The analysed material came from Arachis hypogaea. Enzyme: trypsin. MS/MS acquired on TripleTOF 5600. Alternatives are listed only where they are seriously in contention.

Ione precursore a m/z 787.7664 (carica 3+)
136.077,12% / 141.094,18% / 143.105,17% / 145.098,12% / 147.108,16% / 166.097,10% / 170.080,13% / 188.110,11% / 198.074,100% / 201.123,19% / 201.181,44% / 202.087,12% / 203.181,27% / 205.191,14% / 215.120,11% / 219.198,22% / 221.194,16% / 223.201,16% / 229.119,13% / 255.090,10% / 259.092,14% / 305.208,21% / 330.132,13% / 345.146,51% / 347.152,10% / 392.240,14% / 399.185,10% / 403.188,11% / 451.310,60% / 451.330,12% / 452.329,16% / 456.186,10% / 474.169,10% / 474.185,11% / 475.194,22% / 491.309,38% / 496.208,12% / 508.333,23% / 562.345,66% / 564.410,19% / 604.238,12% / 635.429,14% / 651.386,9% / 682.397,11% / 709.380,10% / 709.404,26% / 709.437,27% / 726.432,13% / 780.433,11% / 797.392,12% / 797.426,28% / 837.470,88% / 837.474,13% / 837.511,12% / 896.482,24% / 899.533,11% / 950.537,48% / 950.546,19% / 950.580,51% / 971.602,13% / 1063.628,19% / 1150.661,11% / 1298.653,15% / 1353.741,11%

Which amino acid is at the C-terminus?
Lysine, K.

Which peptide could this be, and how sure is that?
* [+304.2054]-SVAFQLISSDIVDSSGK[+304.2054] (firm)

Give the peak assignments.
562.345 [b3+], 451.310 [y1+], 491.309 [b2+], 797.426 [y5+], 709.404 [b4+], 896.482 [y6+], 508.333 [y2+], 305.208 [whole tag], 950.546 [b6+], 1063.628 [b7+], 1298.653 [y10+], 392.240 [b1+], 837.474 [b5+], 1150.661 [b8+], 682.397 [y4+]